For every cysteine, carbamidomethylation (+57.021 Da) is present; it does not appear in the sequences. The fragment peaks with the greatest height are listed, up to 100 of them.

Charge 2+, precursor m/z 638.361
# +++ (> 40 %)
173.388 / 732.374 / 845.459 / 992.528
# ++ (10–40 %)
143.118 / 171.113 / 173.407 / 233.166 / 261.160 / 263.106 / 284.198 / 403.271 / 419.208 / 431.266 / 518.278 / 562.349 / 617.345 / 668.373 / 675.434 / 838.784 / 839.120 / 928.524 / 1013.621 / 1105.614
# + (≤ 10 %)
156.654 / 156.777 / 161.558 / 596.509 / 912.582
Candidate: AVLFLDVVRPM(ox) 98%
PTMs: oxidation on M11
Calculated mass: 1274.7057 Da
Intensity explained: 74%
Backbone bonds with an ion: 8 of 10
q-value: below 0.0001
Protein match: Aspartyl/asparaginyl beta-hydroxylase (FEAC_21390, A0A0D8FS92)
Protein positions: 220-230
Protein's organism: Ferrimicrobium acidiphilum
Peptide ends: one end was not made by the enzyme
Residues whose order the peaks leave open: A1-V2, P10-M11
Labelled peaks:
y2 263.106
y3 419.208
y4 518.278
y5 617.345
y6 732.374
y7 845.459
y8 992.528
y9 1105.614
b2 171.113
b3 284.198
b4 431.266
b9 1013.621
y6-CH4SO 668.373
y8-CH4SO 928.524
a2 143.118
a4 403.271
internal LF-CO 233.166
internal LF 261.160

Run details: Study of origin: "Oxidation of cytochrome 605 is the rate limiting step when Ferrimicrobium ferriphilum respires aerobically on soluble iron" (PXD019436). Material from Ferrimicrobium acidiphilum DSM 19497 was analysed. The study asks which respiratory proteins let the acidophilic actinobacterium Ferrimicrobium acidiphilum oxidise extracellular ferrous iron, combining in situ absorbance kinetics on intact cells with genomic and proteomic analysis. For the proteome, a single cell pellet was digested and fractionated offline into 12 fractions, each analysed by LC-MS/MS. Recorded for this sample: run type: fraction series; strain: DSM 19497; material: cells; fraction: basic reverse phase fraction 04. Enzymatic digestion was performed using trypsin. Instrument = Orbitrap Fusion; fragmentation = HCD.